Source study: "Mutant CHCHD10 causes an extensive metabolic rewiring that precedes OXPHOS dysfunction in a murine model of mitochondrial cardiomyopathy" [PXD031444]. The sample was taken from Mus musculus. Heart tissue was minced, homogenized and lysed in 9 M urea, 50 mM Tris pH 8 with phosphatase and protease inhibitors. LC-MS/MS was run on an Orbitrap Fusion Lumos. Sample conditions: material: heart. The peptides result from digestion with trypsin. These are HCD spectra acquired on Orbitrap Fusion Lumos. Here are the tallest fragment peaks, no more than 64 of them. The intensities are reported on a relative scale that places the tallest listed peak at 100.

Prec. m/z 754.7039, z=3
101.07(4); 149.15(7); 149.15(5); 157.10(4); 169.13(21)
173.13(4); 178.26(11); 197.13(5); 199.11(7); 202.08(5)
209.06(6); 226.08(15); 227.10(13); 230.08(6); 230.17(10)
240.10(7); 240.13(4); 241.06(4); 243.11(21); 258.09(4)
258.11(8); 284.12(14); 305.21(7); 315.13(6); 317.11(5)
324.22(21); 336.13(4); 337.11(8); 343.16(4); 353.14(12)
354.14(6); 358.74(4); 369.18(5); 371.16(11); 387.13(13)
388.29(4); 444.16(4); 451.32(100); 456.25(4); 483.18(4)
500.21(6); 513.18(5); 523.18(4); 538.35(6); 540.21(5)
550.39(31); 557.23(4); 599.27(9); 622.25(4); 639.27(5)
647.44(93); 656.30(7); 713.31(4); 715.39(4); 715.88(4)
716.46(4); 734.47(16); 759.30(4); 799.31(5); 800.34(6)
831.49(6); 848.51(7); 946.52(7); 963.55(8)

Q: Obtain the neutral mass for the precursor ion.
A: Using (m/z − 1.00728) × 3, the mass is 2261.090 Da.

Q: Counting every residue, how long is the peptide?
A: Length: 18 residues.

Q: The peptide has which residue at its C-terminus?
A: Lysine, i.e. K.

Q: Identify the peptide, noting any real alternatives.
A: NQQEGVC(cam)PEGSIDNSPVK(tmtpro)
Reliability: 0.99

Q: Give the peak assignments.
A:
mz,ion
101.07,imm Q
157.10,int GV
169.13,int PV-CO
197.13,int PV
199.11,int PE-CO
202.08,int NS
226.08,b2-NH3
227.10,int PE
230.08,int DN
240.10,int QE-H2O
243.11,b2
258.09,int C(cam)P
258.11,int QE
284.12,int PEG
305.21,intact tag
315.13,int QEG
317.11,int DNS
324.22,y3^2+
343.16,int IDN
354.14,b3-NH3
358.74,y4-H2O^2+
371.16,b3
387.13,int C(cam)PE
444.16,int C(cam)PEG
451.32,y1
483.18,b4-NH3
500.21,b4
540.21,b5-NH3
550.39,y2
557.23,b5
599.27,int PEGSID
639.27,b6-NH3
647.44,y3
656.30,b6
715.39,y11-NH3^2+
715.88,y11-NH3^2+ 13C
716.46,y4-H2O
734.47,y4
799.31,b7-NH3
831.49,y5-NH3
848.51,y5
946.52,y6-NH3
963.55,y6

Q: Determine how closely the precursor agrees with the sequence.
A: The error is -0.9 ppm relative to the theoretical m/z of 754.7046.